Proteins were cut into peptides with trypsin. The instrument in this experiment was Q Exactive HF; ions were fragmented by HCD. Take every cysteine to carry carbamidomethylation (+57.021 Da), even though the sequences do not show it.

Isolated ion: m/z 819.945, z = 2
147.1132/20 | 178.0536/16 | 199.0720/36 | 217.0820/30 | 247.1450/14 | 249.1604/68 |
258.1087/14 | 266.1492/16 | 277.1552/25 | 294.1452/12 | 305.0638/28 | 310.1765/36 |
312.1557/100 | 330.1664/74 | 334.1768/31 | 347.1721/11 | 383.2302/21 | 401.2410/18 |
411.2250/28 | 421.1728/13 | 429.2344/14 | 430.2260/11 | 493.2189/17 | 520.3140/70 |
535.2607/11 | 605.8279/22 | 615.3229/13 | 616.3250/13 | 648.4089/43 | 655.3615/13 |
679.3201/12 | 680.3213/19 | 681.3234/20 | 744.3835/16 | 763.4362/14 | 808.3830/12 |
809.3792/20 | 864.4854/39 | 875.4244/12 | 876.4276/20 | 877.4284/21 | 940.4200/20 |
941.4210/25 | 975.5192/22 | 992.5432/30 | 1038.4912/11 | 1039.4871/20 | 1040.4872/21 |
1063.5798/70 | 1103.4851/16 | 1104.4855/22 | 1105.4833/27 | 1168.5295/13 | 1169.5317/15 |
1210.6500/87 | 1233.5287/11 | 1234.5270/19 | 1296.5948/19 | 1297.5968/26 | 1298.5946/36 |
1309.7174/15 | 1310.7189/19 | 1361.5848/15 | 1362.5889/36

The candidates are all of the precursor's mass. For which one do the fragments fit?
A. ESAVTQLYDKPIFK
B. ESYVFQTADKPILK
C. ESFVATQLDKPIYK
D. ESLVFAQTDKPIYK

ESLVFAQTDKPIYK, choice D. The counts of b and y ions that match are 2 for A, 3 for B, 6 for C and 15 for D.

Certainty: very high, 99%
Ion assignments:
147.11	y1
199.07	b2-H2O
217.08	b2
247.15	internal VF
249.16	internal IY-CO
277.16	internal IY
310.18	y2
312.16	b3-H2O
330.17	b3
347.17	internal FAQ
401.24	a4
411.23	b4-H2O
429.23	b4
520.31	y4
605.83	y10 2+
648.41	y5
655.36	y11 2+
763.44	y6
864.49	y7
975.52	y8-NH3
992.54	y8
1063.58	y9
1210.65	y10
1309.72	y11
1310.72	y11 M+1